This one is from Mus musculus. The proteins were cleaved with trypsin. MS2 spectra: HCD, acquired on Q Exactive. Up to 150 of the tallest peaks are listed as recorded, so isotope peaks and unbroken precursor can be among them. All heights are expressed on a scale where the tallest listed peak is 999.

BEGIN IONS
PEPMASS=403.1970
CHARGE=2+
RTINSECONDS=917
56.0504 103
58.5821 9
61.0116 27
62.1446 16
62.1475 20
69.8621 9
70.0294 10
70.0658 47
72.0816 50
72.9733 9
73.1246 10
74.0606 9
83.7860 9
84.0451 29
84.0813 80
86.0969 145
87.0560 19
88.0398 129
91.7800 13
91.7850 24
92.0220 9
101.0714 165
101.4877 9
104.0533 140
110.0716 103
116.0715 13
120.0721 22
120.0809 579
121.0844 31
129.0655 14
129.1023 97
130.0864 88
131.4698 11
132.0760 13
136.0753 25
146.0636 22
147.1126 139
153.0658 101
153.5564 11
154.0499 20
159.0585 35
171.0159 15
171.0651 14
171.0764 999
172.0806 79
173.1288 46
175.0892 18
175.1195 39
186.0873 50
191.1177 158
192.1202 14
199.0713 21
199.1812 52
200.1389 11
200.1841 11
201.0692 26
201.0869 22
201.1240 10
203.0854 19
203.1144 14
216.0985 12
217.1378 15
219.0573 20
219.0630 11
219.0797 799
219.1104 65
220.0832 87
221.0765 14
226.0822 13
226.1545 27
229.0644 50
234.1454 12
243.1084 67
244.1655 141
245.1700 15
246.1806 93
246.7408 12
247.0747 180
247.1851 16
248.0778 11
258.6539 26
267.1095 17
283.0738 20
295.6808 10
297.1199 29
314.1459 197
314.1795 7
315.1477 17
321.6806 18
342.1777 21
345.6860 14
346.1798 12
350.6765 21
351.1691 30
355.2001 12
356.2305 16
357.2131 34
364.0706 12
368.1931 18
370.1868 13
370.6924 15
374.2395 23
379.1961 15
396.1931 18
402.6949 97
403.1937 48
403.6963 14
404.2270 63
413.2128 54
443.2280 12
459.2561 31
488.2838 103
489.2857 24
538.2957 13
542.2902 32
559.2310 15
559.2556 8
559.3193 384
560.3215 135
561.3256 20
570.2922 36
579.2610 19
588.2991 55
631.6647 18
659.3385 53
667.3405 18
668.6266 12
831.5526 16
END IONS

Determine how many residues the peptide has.
It has 7 residues.

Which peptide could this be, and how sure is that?
DMANQVK (prob. 99%)

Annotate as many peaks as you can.
219.0797  a(2)
559.3193  y(5)
314.1459  internal-ANQ
247.0747  b(2)
101.0714  imm. Q
104.0533  imm. M
147.1126  y(1)
560.3215  y(5) M+1
88.0398  a(1)
488.2838  y(4)
129.1023  y(1)-H2O
246.1806  y(2)
130.0864  y(1)-NH3
220.0832  a(2) M+1
84.0813  imm. K-NH3
413.2128  internal-ANQV
229.0644  b(2)-H2O
72.0816  imm. V
403.1937  parent²⁺
357.2131  y(3)-NH3
542.2902  y(5)-NH3
84.0451  imm. Q-NH3
489.2857  y(4) M+1
374.2395  y(3)
342.1777  internal-NQV
561.3256  y(5) M+2
87.0560  imm. N
315.1477  internal-ANQ M+1
247.1851  y(2) M+1
356.2305  y(3)-H2O
403.6963  parent²⁺ M+1
345.6860  y(6)²⁺
248.0778  b(2) M+1

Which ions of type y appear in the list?
y1, y2, y3, y4, y5 and y6.

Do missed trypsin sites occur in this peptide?
Zero missed sites.

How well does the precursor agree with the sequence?
The error is -0.7 ppm, given a calculated m/z of 403.1973.